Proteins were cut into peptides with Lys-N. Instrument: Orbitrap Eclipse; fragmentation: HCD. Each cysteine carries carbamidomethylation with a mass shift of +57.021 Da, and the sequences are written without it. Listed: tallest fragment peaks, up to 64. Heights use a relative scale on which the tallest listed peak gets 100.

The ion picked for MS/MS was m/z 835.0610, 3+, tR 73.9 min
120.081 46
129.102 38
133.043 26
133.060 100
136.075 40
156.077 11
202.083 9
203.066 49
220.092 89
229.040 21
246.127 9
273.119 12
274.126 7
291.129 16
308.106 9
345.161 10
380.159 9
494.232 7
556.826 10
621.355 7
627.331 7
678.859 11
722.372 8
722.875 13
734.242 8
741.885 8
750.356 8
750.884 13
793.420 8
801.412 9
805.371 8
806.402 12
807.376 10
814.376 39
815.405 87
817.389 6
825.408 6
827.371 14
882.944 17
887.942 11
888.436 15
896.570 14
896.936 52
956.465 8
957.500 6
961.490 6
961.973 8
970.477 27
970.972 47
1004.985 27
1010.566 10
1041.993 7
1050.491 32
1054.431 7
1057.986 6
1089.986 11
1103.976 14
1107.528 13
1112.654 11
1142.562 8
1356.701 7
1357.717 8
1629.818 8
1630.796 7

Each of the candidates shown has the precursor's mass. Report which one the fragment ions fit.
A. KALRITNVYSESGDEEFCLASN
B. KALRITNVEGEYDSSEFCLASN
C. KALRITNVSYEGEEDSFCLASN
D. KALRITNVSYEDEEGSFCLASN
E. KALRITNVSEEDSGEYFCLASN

It's E: KALRITNVSEEDSGEYFCLASN.

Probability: 0.99
Matched peaks: [(120.081, "imm F"), (133.043, "imm C(cam)"), (133.060, "y1"), (136.075, "imm Y"), (202.083, "y2-18"), (203.066, "y2-17"), (220.092, "y2"), (273.119, "y3-18"), (291.129, "y3"), (308.106, "FC internal"), (345.161, "CLA internal"), (556.826, "b10^2"), (621.355, "b11^2"), (678.859, "b12^2"), (722.372, "b13^2"), (722.875, "b13^2 iso1"), (741.885, "b14-18^2"), (750.884, "b14^2"), (806.402, "b15-18^2"), (815.405, "b15^2"), (887.942, "b16-18^2"), (888.436, "b16-17^2"), (896.570, "b8"), (896.936, "b16^2"), (961.973, "b17-17^2"), (970.477, "b17^2"), (970.972, "b17^2 iso1"), (1041.993, "b18-17^2"), (1050.491, "b18^2"), (1112.654, "b10"), (1142.562, "b20^2"), (1356.701, "b12"), (1629.818, "b15")]